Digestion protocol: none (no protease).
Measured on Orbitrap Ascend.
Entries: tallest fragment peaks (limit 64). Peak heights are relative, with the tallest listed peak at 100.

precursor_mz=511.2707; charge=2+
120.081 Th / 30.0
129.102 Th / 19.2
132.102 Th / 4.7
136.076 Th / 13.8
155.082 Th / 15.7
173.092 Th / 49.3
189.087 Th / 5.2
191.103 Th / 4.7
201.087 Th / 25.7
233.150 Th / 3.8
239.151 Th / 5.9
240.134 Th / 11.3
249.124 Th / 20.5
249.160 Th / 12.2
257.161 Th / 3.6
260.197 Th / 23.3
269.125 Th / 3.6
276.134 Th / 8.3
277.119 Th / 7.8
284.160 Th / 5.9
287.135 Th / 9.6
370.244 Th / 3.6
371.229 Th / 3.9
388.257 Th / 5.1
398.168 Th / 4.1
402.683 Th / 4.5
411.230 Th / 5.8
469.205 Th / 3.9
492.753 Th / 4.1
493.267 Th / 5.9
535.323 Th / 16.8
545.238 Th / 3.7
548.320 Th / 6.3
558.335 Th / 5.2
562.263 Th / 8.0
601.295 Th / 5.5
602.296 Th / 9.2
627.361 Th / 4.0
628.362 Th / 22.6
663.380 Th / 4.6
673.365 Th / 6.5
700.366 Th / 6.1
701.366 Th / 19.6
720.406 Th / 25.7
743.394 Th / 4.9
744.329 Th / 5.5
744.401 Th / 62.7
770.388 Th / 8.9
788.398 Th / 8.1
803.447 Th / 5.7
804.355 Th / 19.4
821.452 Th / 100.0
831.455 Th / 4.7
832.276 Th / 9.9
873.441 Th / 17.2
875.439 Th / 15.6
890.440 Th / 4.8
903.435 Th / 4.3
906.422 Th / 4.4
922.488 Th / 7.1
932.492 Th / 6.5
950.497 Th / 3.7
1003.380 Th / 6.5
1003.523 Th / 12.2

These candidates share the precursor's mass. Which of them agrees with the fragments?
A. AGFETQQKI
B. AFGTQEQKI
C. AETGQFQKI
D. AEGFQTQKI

Choose C, AETGQFQKI. b and y ion matches: 6 for A, 6 for B, 11 for C and 8 for D.

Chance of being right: 99%
Identified fragments: 120.081 = imm F, 132.102 = y(1), 173.092 = a(2), 201.087 = b(2), 257.161 = internal QK, 260.197 = y(2), 269.125 = internal TGQ-H2O, 276.134 = internal QF, 287.135 = internal TGQ, 370.244 = y(3)-H2O, 371.229 = y(3)-NH3, 388.257 = y(3), 411.230 = y(7)++, 469.205 = b(5)-H2O, 535.323 = y(4), 663.380 = y(5), 720.406 = y(6), 744.329 = b(7)-H2O, 803.447 = y(7)-H2O, 821.452 = y(7), 890.440 = b(8), 932.492 = y(8)-H2O, 950.497 = y(8)
Likely interfering peptide: FEADRANVV [z=2] - 277.119 = b(2), 558.335 = y(5), 673.365 = y(6), 744.401 = y(7), 873.441 = y(8), 903.435 = b(8)